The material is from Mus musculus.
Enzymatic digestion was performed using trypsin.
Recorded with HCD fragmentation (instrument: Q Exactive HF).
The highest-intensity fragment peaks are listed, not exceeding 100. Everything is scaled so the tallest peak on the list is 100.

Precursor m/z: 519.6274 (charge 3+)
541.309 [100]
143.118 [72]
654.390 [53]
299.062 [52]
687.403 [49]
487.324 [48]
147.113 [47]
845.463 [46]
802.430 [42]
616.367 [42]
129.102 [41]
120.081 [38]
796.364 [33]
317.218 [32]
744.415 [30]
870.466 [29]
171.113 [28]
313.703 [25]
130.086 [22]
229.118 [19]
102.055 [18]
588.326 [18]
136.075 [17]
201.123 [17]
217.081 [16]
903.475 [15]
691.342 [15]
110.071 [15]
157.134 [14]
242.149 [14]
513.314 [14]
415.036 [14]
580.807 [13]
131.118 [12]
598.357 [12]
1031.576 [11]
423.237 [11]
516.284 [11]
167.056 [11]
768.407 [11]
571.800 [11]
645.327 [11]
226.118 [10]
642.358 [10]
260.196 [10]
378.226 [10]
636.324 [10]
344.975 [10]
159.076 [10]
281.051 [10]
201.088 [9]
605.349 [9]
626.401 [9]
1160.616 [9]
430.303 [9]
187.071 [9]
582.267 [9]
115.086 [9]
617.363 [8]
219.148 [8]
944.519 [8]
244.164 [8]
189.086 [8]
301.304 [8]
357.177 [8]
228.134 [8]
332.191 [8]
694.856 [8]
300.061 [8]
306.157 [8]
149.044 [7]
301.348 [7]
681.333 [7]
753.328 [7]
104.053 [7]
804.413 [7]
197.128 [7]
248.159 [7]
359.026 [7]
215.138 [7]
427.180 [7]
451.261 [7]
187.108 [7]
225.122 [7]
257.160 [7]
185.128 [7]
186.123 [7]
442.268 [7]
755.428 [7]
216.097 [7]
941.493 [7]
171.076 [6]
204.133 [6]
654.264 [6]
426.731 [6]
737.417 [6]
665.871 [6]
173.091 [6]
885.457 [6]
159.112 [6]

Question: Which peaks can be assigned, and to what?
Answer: 147.113: y1, 260.196: y2, 317.218: y3, 159.112: y3 2+, 430.303: y4, 487.324: y5, 244.164: y5 2+, 616.367: y6, 687.403: y7, 802.430: y8, 903.475: y9, 185.128: b2, 541.309: b5, 654.390: b6, 755.428: b7, 378.226: b7 2+, 870.466: b8, 941.493: b9, 129.102: y1-H2O, 130.086: y1-NH3, 598.357: y6-H2O, 885.457: y9-H2O, 737.417: b7-H2O, 426.731: b8-H2O 2+, 157.134: a2, 513.314: a5, 626.401: a6, 228.134: int(GLG), 357.177: int(EGLG), 102.055: Imm-E

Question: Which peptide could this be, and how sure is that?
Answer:
- ALRAEITDAEGLGLK [confident, 99%]

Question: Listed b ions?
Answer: b2, b5, b6, b7, b8 and b9.

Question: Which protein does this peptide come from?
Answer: Dynactin subunit 1 (Dctn1, O08788), residues 930 to 944.